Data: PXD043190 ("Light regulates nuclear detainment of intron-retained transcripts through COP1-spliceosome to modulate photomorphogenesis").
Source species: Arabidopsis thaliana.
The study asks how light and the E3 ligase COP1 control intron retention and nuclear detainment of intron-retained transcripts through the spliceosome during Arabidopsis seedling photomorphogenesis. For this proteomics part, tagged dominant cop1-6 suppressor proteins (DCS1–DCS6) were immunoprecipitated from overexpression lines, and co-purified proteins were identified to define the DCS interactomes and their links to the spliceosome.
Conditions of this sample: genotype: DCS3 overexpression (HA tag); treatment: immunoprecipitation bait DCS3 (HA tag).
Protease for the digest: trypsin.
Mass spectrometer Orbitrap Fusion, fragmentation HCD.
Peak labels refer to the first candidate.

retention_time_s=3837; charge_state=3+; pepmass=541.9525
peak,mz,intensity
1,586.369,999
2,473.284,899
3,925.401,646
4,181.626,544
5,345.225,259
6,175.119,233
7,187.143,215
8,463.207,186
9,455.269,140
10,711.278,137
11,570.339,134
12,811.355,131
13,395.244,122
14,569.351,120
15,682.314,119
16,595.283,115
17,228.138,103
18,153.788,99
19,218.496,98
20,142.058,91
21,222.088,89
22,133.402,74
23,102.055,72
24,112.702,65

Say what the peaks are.
y(1)+ +R 175.119, y(3)+ +AV 345.225, y(4)+ +Q 473.284, y(5)+ +L 586.369, b(6)+ 595.283, b(7)+ +S 682.314, b(8)+ +E 811.355, b(9)+ +N 925.401, b(9)++ 463.207, y(4)-H2O+ 455.269, a(2)+ 187.143, immonium E 102.055

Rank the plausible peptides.
TLGHDASENILQAVR (very strong, 99%)

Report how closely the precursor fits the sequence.
Taking 541.9532 as the calculated m/z, the error equals -1.2 ppm.

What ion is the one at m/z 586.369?
The ion observed at m/z 586.369 is y(5)+. It represents the last 5 residues (LQAVR), charge 1+.

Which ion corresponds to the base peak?
The ion y(5)+ accounts for m/z 586.369: the last 5 residues (LQAVR), charge 1+.